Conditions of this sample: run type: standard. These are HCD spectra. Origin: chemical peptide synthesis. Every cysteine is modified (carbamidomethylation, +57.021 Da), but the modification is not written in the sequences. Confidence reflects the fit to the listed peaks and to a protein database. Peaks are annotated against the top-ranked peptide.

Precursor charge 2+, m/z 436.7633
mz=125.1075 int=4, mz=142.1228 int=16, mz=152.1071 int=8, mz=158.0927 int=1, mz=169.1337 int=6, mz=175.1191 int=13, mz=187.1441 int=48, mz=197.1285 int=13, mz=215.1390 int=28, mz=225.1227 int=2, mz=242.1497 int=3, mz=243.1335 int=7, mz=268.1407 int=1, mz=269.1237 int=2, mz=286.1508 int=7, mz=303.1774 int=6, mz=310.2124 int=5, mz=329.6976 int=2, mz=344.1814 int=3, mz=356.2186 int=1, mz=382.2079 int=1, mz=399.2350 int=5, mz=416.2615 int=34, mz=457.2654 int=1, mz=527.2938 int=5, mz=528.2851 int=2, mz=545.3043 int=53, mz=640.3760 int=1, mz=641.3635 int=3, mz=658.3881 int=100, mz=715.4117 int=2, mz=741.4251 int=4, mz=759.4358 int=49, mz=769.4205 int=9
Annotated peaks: 175.1191: y1 +R | 303.1774: y2 +Q | 416.2615: y3 +L | 545.3043: y4 +E | 658.3881: y5 +L | 329.6976: y5++ | 759.4358: y6 +T | 215.1390: b2 +LT | 457.2654: b4 +LE | 158.0927: y1-NH3 | 286.1508: y2-NH3 | 399.2350: y3-NH3 | 527.2938: y4-H2O | 640.3760: y5-H2O | 641.3635: y5-NH3 | 741.4251: y6-H2O | 197.1285: b2-H2O | 310.2124: b3-H2O | 187.1441: a2 | 225.1227: internal LE-H2O | 242.1497: internal LQ | 243.1335: internal LE | 344.1814: internal TLE | 356.2186: internal LEL
Possible sequences:
  LTLELQR - 99%
Formula: C38H69N11O12
Theoretical neutral mass: 871.5127 Da
Cleavages seen: 6 of 6
Measured neutral mass: 871.512 Da